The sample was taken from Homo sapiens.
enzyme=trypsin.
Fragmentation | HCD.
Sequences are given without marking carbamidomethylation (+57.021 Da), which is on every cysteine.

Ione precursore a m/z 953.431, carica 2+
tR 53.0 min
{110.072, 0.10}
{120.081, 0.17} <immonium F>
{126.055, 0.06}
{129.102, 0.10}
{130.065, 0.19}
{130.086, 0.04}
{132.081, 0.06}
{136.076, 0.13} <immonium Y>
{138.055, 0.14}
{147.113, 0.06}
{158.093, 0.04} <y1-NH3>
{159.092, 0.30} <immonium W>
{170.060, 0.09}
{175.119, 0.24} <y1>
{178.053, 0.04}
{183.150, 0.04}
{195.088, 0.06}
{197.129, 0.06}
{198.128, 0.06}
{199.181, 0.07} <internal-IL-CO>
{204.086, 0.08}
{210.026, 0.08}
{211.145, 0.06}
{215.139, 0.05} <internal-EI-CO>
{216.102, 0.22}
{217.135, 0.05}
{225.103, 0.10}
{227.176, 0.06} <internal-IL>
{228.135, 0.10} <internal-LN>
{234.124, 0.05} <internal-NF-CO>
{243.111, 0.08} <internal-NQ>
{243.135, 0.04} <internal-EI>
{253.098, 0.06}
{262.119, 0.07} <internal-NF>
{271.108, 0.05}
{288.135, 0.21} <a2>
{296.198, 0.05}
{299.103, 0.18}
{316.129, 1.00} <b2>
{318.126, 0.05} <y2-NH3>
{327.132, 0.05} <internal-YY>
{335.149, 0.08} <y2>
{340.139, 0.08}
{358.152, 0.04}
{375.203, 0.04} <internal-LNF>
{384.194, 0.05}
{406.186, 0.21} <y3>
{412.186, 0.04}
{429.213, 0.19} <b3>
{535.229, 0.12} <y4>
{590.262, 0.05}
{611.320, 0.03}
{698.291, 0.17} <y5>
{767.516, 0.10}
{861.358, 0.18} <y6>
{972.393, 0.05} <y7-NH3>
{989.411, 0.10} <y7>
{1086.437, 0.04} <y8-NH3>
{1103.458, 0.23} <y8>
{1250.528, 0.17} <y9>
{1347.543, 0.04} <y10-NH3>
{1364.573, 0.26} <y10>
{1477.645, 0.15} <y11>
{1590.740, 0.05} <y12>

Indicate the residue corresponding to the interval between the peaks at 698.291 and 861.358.
The residue mass of tyrosine (Y) is 163.063, which matches the gap of 163.067.

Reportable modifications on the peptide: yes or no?
Modifications to report: none.

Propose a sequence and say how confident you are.
WEILNFNQYYEACR (confidence 0.99)

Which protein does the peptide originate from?
Long-chain-fatty-acid--CoA ligase ACSBG2 (ACSBG2, Q5FVE4), residues 78 to 91.

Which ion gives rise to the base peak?
The ion at m/z 316.129 is b2, corresponding to the first 2 residues (WE), charge 1+.